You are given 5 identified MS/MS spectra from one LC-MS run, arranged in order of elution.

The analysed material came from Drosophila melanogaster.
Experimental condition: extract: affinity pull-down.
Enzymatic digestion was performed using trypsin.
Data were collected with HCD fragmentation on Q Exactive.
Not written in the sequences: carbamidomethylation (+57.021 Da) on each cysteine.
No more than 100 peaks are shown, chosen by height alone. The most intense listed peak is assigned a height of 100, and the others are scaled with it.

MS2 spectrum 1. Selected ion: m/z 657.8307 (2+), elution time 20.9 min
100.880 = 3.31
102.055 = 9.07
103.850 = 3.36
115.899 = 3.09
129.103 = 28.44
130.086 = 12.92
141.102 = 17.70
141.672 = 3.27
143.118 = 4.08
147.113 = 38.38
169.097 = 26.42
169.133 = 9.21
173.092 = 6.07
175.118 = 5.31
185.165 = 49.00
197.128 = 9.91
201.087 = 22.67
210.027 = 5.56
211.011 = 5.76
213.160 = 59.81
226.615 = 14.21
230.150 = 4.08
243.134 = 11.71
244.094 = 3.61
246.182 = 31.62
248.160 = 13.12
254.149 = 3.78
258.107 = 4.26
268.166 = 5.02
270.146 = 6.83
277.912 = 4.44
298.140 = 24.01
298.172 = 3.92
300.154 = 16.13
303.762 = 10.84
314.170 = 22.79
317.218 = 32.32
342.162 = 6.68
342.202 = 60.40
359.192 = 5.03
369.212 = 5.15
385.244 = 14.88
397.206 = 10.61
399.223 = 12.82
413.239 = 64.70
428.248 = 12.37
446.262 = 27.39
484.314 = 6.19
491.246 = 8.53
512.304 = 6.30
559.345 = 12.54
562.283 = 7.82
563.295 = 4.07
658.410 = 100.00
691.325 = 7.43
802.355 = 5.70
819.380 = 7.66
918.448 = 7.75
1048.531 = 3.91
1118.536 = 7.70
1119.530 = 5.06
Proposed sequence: VPAEVQEANETK
Estimated probability: 99%
Error: +0.4 ppm; Intensity explained: 22%
Ions assigned:
- 102.055: imm(E)
- 129.103: y(1)-H2O
- 130.086: y(1)-NH3
- 147.113: y(1)
- 169.133: a(2)
- 197.128: b(2)
- 230.150: y(2)-H2O
- 248.160: y(2)
- 268.166: b(3)
- 359.192: y(3)-H2O
- 369.212: a(4)
- 397.206: b(4)
- 491.246: y(4)
- 562.283: y(5)
- 691.325: y(6)
- 802.355: y(7)-NH3
- 819.380: y(7)
- 918.448: y(8)
- 1118.536: y(10)
- 1119.530: y(10) isotope

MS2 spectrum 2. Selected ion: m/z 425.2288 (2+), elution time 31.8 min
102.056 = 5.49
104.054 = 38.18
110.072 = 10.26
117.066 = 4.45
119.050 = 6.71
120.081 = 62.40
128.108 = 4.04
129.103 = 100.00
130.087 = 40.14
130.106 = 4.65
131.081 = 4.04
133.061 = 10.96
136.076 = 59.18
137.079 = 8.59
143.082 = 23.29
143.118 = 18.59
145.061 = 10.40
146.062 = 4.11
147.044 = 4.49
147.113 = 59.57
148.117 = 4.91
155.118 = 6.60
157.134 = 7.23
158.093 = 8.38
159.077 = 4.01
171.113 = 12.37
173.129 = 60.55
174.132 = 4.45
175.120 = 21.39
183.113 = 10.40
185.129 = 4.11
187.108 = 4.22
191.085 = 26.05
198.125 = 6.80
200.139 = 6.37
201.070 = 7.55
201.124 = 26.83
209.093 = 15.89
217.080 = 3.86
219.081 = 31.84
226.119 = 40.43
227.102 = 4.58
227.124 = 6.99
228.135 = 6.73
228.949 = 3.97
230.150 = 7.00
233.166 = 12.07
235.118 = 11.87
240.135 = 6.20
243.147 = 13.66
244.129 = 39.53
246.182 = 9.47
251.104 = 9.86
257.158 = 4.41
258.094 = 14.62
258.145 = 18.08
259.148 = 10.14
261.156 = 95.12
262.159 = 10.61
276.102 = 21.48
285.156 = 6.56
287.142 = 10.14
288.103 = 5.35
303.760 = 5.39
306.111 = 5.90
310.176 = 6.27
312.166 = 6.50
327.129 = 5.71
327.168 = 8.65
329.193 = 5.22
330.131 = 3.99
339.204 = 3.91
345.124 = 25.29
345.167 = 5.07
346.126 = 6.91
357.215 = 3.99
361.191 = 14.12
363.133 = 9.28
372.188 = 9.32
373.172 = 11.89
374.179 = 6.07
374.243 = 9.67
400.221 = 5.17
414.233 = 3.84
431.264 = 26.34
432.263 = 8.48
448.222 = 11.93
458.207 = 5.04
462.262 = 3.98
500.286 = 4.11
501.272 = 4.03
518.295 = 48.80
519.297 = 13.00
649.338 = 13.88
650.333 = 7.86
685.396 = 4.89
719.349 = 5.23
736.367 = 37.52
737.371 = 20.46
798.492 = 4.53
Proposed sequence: ISMSGLNK
Estimated probability: 99%
Error: +0.5 ppm; Intensity explained: 53%
Ions assigned:
- 104.054: imm(M)
- 129.103: y(1)-H2O
- 130.087: y(1)-NH3
- 130.106: y(1)-H2O isotope
- 147.113: y(1)
- 148.117: y(1) isotope
- 173.129: a(2)
- 174.132: a(2) isotope
- 183.113: b(2)-H2O
- 201.124: b(2)
- 240.135: internal SGL-H2O
- 243.147: y(2)-H2O
- 244.129: y(2)-NH3
- 258.094: internal MSG-H2O
- 258.145: internal SGL
- 261.156: y(2)
- 262.159: y(2) isotope
- 276.102: internal MSG
- 285.156: internal GLN
- 288.103: internal SMS-H2O
- 306.111: internal SMS
- 357.215: y(3)-NH3
- 363.133: internal SMSG
- 372.188: internal SGLN
- 374.243: y(3)
- 414.233: y(4)-NH3
- 431.264: y(4)
- 458.207: b(5)-H2O
- 500.286: y(5)-H2O
- 501.272: y(5)-NH3
- 518.295: y(5)
- 519.297: y(5) isotope
- 649.338: y(6)
- 719.349: y(7)-NH3
- 736.367: y(7)
- 737.371: y(7) isotope

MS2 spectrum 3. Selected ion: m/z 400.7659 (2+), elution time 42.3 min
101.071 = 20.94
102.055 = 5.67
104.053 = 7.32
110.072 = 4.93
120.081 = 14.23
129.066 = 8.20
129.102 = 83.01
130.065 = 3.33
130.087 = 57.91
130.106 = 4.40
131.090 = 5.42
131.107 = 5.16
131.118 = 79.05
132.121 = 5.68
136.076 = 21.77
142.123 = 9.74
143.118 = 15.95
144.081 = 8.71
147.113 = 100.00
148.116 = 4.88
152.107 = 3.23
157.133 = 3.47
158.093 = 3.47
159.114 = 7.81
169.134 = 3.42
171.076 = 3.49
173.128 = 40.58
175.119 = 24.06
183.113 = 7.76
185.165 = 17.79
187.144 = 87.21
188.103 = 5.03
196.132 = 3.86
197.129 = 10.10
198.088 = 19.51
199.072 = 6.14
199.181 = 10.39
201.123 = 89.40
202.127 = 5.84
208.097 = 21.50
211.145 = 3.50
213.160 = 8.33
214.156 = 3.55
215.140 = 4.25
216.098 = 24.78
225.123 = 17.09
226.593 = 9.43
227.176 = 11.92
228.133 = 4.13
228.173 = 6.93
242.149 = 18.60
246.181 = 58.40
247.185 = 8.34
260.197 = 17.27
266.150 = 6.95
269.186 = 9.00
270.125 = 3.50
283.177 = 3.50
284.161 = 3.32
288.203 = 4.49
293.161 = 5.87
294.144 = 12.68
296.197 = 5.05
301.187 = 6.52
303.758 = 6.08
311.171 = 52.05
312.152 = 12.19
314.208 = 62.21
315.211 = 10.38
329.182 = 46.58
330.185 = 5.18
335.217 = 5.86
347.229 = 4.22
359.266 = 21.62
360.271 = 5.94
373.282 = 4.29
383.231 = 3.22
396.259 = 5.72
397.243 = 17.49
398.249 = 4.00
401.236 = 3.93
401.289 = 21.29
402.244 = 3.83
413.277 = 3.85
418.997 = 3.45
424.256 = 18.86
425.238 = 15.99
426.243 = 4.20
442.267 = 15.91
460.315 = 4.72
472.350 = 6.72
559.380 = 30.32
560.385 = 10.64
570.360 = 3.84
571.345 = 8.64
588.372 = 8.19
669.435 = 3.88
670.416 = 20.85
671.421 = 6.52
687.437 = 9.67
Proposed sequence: LQSLLVK
Estimated probability: 99%
Error: +0.6 ppm; Intensity explained: 49%
Ions assigned:
- 101.071: imm(Q)
- 129.102: y(1)-H2O
- 130.087: y(1)-NH3
- 130.106: y(1)-H2O isotope
- 131.090: y(1)-NH3 isotope
- 147.113: y(1)
- 148.116: y(1) isotope
- 214.156: a(2)
- 225.123: b(2)-NH3
- 228.173: y(2)-H2O
- 242.149: b(2)
- 246.181: y(2)
- 247.185: y(2) isotope
- 296.197: internal SLL-H2O
- 301.187: a(3)
- 311.171: b(3)-H2O
- 312.152: b(3)-NH3
- 314.208: internal SLL
- 315.211: internal SLL isotope
- 329.182: b(3)
- 330.185: b(3) isotope
- 335.217: y(6)-H2O^2+
- 359.266: y(3)
- 360.271: y(3) isotope
- 413.277: internal SLLV
- 424.256: b(4)-H2O
- 425.238: b(4)-NH3
- 426.243: b(4)-NH3 isotope
- 442.267: b(4)
- 472.350: y(4)
- 559.380: y(5)
- 560.385: y(5) isotope
- 669.435: y(6)-H2O
- 670.416: y(6)-NH3
- 671.421: y(6)-NH3 isotope
- 687.437: y(6)

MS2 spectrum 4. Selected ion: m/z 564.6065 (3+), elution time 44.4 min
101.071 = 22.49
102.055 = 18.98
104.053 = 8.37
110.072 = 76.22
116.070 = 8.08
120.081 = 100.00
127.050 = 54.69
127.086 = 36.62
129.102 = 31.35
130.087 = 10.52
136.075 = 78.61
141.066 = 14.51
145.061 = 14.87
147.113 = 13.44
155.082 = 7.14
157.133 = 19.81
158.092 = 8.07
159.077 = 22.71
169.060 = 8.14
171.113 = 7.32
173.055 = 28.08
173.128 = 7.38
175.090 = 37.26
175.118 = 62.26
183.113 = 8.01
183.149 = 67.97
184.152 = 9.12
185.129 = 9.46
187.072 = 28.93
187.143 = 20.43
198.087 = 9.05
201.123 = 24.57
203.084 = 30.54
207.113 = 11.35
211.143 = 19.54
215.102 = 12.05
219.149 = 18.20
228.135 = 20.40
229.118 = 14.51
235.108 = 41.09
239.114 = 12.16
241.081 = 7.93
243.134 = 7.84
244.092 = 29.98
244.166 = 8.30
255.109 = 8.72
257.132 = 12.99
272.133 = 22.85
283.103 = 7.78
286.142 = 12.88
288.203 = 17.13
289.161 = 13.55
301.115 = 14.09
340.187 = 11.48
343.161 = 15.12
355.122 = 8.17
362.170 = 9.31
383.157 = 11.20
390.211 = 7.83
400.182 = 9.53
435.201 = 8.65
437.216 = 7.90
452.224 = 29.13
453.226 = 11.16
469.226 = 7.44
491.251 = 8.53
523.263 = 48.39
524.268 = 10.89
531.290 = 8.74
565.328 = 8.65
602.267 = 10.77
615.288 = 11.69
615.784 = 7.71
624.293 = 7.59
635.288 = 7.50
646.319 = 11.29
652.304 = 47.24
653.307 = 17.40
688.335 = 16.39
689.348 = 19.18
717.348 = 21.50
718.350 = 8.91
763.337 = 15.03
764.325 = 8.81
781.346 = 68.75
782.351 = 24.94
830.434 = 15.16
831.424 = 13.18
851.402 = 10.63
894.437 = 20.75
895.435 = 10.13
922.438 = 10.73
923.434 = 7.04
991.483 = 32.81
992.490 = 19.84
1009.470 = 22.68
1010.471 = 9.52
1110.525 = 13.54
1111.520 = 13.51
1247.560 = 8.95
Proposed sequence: AMVQDGVPIEEAYNR
Estimated probability: 99%
Error: -0.5 ppm; Intensity explained: 38%
Ions assigned:
- 101.071: imm(Q)
- 102.055: imm(E)
- 104.053: imm(M)
- 136.075: imm(Y)
- 158.092: y(1)-NH3
- 175.090: a(2)
- 175.118: y(1)
- 203.084: b(2)
- 272.133: y(2)-NH3
- 289.161: y(2)
- 301.115: internal QDG
- 340.187: internal PIE
- 343.161: internal VQD
- 400.182: internal VQDG
- 435.201: y(3)-NH3
- 452.224: y(3)
- 453.226: y(3) isotope
- 469.226: internal PIEE
- 523.263: y(4)
- 524.268: y(4) isotope
- 602.267: b(6)
- 652.304: y(5)
- 653.307: y(5) isotope
- 763.337: y(6)-H2O
- 764.325: y(6)-NH3
- 781.346: y(6)
- 782.351: y(6) isotope
- 894.437: y(7)
- 895.435: y(7) isotope
- 991.483: y(8)
- 992.490: y(8) isotope

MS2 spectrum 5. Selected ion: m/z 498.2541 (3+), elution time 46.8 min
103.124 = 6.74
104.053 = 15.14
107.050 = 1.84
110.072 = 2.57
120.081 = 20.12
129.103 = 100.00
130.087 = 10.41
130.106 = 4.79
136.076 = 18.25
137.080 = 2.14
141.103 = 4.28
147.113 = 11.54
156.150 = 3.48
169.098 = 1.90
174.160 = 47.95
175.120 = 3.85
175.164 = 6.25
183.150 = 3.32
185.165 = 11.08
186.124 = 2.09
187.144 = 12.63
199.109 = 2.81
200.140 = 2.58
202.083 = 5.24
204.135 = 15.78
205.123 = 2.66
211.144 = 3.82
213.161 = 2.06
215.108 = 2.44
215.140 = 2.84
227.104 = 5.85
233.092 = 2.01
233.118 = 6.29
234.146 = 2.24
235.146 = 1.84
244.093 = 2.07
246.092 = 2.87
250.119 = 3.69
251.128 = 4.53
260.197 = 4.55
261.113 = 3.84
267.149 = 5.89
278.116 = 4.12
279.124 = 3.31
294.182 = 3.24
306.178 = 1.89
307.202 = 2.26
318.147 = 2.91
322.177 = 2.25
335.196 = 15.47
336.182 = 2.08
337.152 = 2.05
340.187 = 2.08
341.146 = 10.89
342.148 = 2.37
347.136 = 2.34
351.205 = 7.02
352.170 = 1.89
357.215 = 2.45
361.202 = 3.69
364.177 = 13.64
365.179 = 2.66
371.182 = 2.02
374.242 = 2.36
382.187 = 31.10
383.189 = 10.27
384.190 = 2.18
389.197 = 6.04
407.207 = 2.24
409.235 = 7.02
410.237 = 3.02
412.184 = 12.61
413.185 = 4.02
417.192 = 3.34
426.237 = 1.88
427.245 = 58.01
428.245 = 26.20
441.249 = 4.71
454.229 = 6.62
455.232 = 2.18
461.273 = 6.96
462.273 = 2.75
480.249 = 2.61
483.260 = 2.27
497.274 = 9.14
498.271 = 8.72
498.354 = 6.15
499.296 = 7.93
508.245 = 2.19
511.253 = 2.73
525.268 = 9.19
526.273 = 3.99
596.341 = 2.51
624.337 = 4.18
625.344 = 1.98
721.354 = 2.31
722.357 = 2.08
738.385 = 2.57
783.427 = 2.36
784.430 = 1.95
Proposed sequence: LPENAVMNYSNLK
Estimated probability: 99%
Error: +0.9 ppm; Intensity explained: 33%
Ions assigned:
- 104.053: imm(M)
- 129.103: y(1)-H2O
- 130.087: y(1)-NH3
- 130.106: y(1)-H2O isotope
- 136.076: imm(Y)
- 137.080: imm(Y) isotope
- 147.113: y(1)
- 183.150: a(2)
- 211.144: b(2)
- 260.197: y(2)
- 322.177: b(3)-H2O
- 340.187: b(3)
- 357.215: y(3)-NH3
- 374.242: y(3)
- 426.237: a(4)
- 454.229: b(4)
- 455.232: b(4) isotope
- 461.273: y(4)
- 462.273: y(4) isotope
- 497.274: a(5)
- 508.245: b(5)-NH3
- 525.268: b(5)
- 526.273: b(5) isotope
- 596.341: a(6)
- 624.337: b(6)
- 625.344: b(6) isotope
- 721.354: y(6)-NH3
- 722.357: y(6)-NH3 isotope
- 738.385: y(6)